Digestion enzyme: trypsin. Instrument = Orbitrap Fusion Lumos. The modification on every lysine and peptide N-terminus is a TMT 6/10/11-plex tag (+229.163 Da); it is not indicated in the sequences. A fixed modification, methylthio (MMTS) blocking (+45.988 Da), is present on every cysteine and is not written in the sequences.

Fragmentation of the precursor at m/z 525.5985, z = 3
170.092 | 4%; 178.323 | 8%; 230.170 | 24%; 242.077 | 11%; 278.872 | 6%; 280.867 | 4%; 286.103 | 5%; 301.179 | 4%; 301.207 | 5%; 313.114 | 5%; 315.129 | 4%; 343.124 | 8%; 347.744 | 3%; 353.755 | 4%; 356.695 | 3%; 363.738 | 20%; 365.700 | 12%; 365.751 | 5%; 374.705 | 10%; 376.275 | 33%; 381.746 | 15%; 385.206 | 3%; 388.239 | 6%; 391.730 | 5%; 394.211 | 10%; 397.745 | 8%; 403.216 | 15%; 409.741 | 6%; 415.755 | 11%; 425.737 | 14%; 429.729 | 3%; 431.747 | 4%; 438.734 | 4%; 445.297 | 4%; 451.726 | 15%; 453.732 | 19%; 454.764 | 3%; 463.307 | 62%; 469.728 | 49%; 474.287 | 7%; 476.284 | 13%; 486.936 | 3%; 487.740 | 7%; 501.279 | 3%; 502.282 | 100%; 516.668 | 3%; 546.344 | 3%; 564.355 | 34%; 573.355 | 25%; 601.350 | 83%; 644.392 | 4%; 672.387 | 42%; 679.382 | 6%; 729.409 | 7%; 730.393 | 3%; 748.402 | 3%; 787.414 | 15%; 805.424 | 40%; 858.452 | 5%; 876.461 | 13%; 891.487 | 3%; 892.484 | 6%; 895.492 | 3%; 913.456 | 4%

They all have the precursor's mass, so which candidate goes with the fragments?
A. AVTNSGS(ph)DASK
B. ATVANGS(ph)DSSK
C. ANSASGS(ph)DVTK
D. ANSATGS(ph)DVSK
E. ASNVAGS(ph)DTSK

E, i.e. ASNVAGS(ph)DTSK.

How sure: 99%
Fragment ions: 230.170 whole tag, 301.207 b1+, 374.705 y5-H3PO4++, 376.275 y1+, 388.239 b2+, 403.216 y6-H3PO4++, 438.734 y7-H3PO4++, 445.297 y2-H2O+, 463.307 y2+, 474.287 a3+, 502.282 b3+, 546.344 y3-H2O+, 564.355 y3+, 573.355 a4+, 601.350 b4+, 644.392 a5+, 672.387 b5+, 679.382 y4+, 729.409 b6+, 748.402 y5-H3PO4+, 805.424 y6-H3PO4+, 876.461 y7-H3PO4+, 913.456 b8-H3PO4+